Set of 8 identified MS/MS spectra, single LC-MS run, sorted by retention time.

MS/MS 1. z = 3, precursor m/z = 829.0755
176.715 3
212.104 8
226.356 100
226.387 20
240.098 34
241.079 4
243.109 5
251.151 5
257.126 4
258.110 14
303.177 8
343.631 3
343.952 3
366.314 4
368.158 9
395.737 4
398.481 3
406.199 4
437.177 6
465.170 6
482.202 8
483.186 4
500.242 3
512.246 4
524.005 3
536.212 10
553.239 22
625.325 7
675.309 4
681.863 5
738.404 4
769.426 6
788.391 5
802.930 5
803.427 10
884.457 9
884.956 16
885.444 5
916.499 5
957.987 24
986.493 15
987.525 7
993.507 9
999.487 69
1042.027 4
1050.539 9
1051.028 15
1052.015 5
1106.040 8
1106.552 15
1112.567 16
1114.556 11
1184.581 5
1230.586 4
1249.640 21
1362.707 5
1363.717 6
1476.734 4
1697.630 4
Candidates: {"EQQNAFYEILHLPNLNEEQR": "99%"}
Theoretical neutral mass: 2484.2034 Da
Measured neutral mass: 2484.205 Da
Ion assignments:
999.487,y8
240.098,b2-H2O
957.987,y15²⁺
553.239,b5-H2O
1249.640,y10
884.956,y14²⁺ M+1
1112.567,y9
1106.552,y18-NH3²⁺ M+1
258.110,b2
1114.556,y18²⁺
803.427,y13²⁺ M+1
993.507,y16²⁺
1050.539,y17²⁺
368.158,b3-H2O
884.457,y14²⁺
212.104,internal-PN
482.202,b4-H2O
303.177,y2
1106.040,y18-NH3²⁺
625.325,y10²⁺
1363.717,y11 M+1
1362.707,y11
681.863,y11²⁺
243.109,internal-QN
251.151,internal-LH
802.930,y13²⁺
788.391,y6
483.186,b4-NH3
738.404,y12²⁺
406.199,internal-YEI
1042.027,y17-NH3²⁺
675.309,y5
257.126,internal-QQ
241.079,b2-NH3
500.242,y8²⁺

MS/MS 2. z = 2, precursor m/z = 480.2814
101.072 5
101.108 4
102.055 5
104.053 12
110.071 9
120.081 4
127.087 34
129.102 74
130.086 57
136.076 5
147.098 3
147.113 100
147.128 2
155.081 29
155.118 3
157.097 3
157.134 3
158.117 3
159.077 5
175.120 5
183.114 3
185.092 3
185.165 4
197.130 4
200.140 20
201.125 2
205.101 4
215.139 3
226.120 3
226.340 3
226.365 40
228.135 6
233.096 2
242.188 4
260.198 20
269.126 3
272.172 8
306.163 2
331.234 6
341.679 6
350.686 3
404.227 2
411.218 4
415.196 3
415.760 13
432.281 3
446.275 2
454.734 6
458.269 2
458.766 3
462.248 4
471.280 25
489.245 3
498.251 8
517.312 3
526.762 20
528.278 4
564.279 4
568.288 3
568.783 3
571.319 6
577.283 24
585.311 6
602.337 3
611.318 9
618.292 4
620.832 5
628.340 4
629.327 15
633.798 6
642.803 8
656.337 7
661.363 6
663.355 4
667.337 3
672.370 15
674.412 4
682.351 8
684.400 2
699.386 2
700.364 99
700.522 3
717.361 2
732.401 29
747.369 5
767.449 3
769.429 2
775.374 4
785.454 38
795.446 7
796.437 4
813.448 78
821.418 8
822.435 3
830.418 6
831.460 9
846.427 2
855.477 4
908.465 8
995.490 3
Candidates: {"ERELTALK": "99%"}
Theoretical neutral mass: 958.5447 Da
Measured neutral mass: 958.548 Da
Ion assignments:
147.113,y1
700.364,b6
813.448,b7
129.102,y1-H2O
130.086,y1-NH3
785.454,a7
471.280,parent-H2O²⁺
260.198,y2
672.370,a6
629.327,b5
415.760,y7²⁺
611.318,b5-H2O
682.351,b6-H2O
331.234,y3
341.679,b6-H2O²⁺
102.055,a1
242.188,y2-H2O
528.278,b4
101.108,Imm-K
197.130,internal-LT-H2O
674.412,y6
432.281,y4
350.686,b6²⁺
269.126,b2-NH3
415.196,b3
215.139,internal-LT
306.163,b5-H2O²⁺

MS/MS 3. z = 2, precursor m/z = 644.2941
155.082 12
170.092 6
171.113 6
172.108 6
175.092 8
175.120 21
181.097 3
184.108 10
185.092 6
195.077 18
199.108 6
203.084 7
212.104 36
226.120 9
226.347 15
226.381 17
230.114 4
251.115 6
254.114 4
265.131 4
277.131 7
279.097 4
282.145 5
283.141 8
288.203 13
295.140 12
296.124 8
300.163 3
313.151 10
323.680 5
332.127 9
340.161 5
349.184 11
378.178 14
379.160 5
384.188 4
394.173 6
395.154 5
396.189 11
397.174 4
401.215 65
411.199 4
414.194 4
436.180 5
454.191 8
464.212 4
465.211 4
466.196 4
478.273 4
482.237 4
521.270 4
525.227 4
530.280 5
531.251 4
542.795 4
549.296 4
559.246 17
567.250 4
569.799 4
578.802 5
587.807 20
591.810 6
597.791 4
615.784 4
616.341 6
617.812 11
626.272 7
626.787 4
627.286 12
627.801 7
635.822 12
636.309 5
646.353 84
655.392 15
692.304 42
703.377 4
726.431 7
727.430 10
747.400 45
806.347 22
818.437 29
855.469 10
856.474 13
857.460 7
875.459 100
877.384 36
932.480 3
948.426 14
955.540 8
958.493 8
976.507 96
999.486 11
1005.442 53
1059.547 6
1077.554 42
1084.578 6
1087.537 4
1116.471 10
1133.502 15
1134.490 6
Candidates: {"GPQGAANPMDSSR": "99%"}
Theoretical neutral mass: 1286.5673 Da
Measured neutral mass: 1286.574 Da
Ion assignments:
1005.442,y10
692.304,y6
877.384,y8
806.347,y7
175.120,y1
1133.502,y11
948.426,y9
155.082,b2
349.184,y3
1116.471,y11-NH3
283.141,b3
394.173,b5-NH3
340.161,b4
411.199,b5
567.250,y11²⁺
615.784,y12²⁺
265.131,b3-H2O
465.211,b6-NH3
464.212,y4
466.196,y9-NH3²⁺
482.237,b6

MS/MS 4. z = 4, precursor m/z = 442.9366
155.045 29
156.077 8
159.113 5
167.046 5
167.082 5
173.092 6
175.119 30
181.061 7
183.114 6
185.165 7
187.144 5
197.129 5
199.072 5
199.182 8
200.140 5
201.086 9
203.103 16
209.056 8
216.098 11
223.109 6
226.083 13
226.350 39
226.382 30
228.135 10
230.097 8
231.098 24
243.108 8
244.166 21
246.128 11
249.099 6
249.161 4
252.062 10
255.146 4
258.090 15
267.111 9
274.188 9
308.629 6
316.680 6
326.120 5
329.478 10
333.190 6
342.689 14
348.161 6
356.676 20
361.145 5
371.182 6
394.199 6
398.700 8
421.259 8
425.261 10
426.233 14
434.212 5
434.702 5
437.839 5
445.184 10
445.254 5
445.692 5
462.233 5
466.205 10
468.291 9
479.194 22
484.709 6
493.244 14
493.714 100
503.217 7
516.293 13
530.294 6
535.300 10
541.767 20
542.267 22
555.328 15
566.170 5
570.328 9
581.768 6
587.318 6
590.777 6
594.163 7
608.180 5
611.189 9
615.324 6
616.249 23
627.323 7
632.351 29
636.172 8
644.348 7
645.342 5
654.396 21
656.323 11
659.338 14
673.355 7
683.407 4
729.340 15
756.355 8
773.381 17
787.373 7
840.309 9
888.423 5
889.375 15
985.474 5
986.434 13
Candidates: {"NEEHC(cam)LPC(cam)LHGC(cam)DK": "90%"}
Theoretical neutral mass: 1767.7127 Da
Measured neutral mass: 1767.717 Da
Ion assignments:
493.714,y8²⁺
231.098,y4-H2O²⁺
616.249,y5
479.194,y4
729.340,y6
889.375,y7
226.083,b2-H2O
986.434,y8
216.098,a2
445.184,y7²⁺
466.205,y11³⁺
329.478,y8³⁺
484.709,y8-H2O²⁺
308.629,y5²⁺

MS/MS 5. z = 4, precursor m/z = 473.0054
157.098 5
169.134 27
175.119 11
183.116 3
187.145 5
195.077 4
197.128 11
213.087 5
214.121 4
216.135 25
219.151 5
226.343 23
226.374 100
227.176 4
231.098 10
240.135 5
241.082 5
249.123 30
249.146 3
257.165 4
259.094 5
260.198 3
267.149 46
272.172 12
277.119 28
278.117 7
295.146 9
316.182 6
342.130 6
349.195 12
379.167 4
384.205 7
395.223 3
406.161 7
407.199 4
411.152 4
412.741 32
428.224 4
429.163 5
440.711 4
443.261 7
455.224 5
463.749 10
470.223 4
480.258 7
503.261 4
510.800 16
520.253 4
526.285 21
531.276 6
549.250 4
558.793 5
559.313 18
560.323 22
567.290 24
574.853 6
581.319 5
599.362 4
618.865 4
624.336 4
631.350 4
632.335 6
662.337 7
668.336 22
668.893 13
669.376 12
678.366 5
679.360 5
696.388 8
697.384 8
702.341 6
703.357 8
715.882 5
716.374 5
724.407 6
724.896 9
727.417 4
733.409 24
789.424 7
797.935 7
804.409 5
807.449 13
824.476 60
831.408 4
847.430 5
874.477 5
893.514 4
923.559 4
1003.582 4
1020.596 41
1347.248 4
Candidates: {"FFEETSKPVPQRPAQK": "99%"}
Theoretical neutral mass: 1887.9843 Da
Measured neutral mass: 1887.992 Da
Ion assignments:
824.476,y7
267.149,a2
1020.596,y9
412.741,y7²⁺
733.409,y13²⁺
510.800,y9²⁺
807.449,y7-NH3
668.893,y12²⁺
295.146,b2
724.896,y13-NH3²⁺
789.424,y14-NH3²⁺
443.261,y4
406.161,internal-FEE
797.935,y14²⁺
574.853,y10²⁺
724.407,y13-H2O²⁺
581.319,y15³⁺
678.366,internal-PQRPAQ
599.362,y5
727.417,y6
923.559,y8
1003.582,y9-NH3

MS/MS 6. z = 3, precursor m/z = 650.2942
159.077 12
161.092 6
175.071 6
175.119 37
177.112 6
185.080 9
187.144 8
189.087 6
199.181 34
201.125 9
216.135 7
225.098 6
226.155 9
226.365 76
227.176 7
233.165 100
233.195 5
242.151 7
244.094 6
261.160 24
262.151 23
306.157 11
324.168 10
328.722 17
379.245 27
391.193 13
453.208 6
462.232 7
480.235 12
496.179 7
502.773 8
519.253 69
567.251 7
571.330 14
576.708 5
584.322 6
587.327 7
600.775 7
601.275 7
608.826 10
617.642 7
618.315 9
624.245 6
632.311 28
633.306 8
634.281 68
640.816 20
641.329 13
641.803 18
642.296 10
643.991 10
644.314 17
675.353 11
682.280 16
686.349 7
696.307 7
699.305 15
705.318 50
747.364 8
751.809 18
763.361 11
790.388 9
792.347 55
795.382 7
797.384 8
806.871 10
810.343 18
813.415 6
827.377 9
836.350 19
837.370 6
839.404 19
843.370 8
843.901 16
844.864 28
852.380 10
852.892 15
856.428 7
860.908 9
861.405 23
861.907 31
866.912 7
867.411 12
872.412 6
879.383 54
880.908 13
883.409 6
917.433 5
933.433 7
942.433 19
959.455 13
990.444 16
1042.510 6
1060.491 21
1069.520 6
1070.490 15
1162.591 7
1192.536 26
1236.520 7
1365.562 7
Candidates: {"FISVHENDQSSADGASER": "99%"}
Theoretical neutral mass: 1947.8559 Da
Measured neutral mass: 1947.861 Da
Ion assignments:
233.165,a2
519.253,y5
634.281,y6
792.347,y8
879.383,y9
705.318,y7
175.119,y1
844.864,y16²⁺
261.160,b2
942.433,b8
836.350,y16-NH3²⁺
751.809,y14²⁺
1070.490,b9
391.193,y3
306.157,internal-SVH-H2O
324.168,internal-SVH
462.232,y4
1365.562,y13
601.275,y17³⁺
496.179,internal-HEND
1236.520,y12
244.094,internal-ADG
584.322,b5
453.208,internal-SVHE

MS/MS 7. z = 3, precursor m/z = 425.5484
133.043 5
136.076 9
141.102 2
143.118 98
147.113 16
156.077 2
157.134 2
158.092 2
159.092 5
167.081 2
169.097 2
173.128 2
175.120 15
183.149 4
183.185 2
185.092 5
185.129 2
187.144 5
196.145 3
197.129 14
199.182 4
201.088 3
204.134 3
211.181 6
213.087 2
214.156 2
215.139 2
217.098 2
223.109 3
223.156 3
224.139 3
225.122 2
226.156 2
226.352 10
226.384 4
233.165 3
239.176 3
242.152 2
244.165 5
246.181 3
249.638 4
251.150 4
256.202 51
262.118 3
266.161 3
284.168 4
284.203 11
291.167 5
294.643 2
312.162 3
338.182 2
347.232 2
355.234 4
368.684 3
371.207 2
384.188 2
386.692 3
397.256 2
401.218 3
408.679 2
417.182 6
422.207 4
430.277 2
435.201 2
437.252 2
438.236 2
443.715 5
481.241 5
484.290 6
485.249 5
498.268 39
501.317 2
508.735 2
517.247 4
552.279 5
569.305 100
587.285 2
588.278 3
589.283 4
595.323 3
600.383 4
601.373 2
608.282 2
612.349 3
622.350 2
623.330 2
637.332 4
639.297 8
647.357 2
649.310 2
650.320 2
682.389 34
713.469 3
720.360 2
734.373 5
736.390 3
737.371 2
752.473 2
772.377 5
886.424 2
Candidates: {"QLFNC(cam)QSLHK": "90%"}
Theoretical neutral mass: 1273.6237 Da
Measured neutral mass: 1273.623 Da
Ion assignments:
147.113,y1
484.290,y4
772.377,y6
133.043,Imm-C(cam)
443.715,y7²⁺
485.249,b4-H2O
517.247,y8²⁺
284.168,y2
386.692,y6²⁺
595.323,y5-NH3
224.139,b2-H2O
266.161,y2-H2O
612.349,y5
214.156,a2
225.122,b2-NH3
371.207,b3-H2O
435.201,y7-NH3²⁺
242.152,b2
886.424,y7
508.735,y8-NH3²⁺
397.256,y3

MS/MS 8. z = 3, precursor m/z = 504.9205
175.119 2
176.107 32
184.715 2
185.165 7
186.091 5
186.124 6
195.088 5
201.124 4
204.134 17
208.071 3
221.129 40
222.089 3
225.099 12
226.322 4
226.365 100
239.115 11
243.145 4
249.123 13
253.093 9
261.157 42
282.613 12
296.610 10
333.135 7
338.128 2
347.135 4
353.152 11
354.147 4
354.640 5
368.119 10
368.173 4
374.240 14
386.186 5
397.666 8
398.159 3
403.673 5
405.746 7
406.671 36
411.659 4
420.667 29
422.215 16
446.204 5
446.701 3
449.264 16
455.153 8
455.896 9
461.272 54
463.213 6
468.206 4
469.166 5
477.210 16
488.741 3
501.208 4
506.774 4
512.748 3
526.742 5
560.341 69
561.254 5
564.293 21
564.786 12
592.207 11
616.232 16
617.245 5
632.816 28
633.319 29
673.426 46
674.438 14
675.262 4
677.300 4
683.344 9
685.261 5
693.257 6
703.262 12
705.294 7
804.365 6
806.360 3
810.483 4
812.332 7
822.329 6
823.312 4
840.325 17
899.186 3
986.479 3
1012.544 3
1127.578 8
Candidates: {"FTHDDSHLVSLGGK": "99%"}
Theoretical neutral mass: 1511.7369 Da
Measured neutral mass: 1511.740 Da
Ion assignments:
560.341,y6
461.272,y5
673.426,y7
261.157,y3
221.129,a2
420.667,b7²⁺
633.319,y12²⁺ M+1
632.816,y12²⁺
564.293,y11²⁺
204.134,y2
840.325,b7
449.264,y9²⁺
477.210,b8²⁺
422.215,y12³⁺
616.232,b5
374.240,y4
249.123,b2
703.262,b6
225.099,internal-SH
239.115,internal-TH
368.119,internal-HDD
253.093,internal-HD
455.896,y13³⁺
683.344,y13²⁺
455.153,internal-HDDS
1127.578,y11
405.746,y8²⁺
812.332,a7
186.124,y2-H2O
386.186,b3
685.261,b6-H2O
469.166,internal-THDD
561.254,b10-H2O²⁺
526.742,b9²⁺
501.208,b4
411.659,b7-H2O²⁺
201.124,internal-SL
243.145,y3-H2O
468.206,b8-H2O²⁺
368.173,b3-H2O
506.774,y10²⁺
810.483,y8
1012.544,y10

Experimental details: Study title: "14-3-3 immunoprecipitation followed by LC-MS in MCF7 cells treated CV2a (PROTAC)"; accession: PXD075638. Sample: Homo sapiens. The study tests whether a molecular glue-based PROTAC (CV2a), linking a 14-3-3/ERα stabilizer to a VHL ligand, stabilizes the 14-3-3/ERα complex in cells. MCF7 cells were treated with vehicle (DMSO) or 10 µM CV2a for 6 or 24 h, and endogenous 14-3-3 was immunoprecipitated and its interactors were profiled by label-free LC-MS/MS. The sample: strain: MCF7; material: cells; extract: pan-14-3-3 immunoprecipitation. Proteolysis: trypsin. Instrument: Orbitrap Exploris 480; fragmentation: HCD.